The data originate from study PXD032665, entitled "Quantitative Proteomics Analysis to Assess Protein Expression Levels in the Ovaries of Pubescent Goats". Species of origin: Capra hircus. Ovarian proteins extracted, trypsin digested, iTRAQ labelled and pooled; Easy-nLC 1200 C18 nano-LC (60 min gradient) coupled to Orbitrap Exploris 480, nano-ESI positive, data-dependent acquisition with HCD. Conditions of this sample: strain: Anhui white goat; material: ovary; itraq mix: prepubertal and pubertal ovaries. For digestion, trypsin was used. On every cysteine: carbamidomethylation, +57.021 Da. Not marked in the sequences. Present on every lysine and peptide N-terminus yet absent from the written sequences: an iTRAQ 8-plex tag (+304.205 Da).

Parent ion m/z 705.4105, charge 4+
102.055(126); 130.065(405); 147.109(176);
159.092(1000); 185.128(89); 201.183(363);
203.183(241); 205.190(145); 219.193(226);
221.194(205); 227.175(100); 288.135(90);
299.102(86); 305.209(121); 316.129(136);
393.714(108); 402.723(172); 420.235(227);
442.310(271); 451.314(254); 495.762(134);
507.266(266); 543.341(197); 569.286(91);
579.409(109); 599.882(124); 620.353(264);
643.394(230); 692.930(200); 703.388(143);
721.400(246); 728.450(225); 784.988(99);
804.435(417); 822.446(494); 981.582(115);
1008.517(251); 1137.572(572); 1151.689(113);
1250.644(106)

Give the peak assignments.
ion	m/z
immonium E	102.055
immonium W	159.092
int(LA)	185.128
int(IL)	227.175
int(TW)	288.135
whole tag	305.209
int(WE)	316.129
b1	420.235
y2^2	442.310
y1	451.314
b2	507.266
y4^2	543.341
y5^2	599.882
b3	620.353
y6^2	643.394
y7^2	692.930
b4-18	703.388
b4	721.400
y8^2	728.450
y9^2	784.988
b5-18	804.435
b5	822.446
b6	1008.517
b7	1137.572
b8	1250.644

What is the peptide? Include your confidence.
{"DSITTWEILAVSLSDKK": "near certain, 99%"}

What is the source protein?
Complement C3 (C3, Q2UVX4, Bos taurus), residues 796 to 812; the same sequence is also encoded elsewhere (other genes: 10).

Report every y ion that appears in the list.
y1, y2, y4, y5, y6, y7, y8 and y9.

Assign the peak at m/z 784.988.
Identity of m/z 784.988: y9^2 - the last 9 residues (LAVSLSDKK), charge 2+.

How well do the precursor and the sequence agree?
The theoretical value, m/z 705.4137, yields a relative error of -4.5 ppm.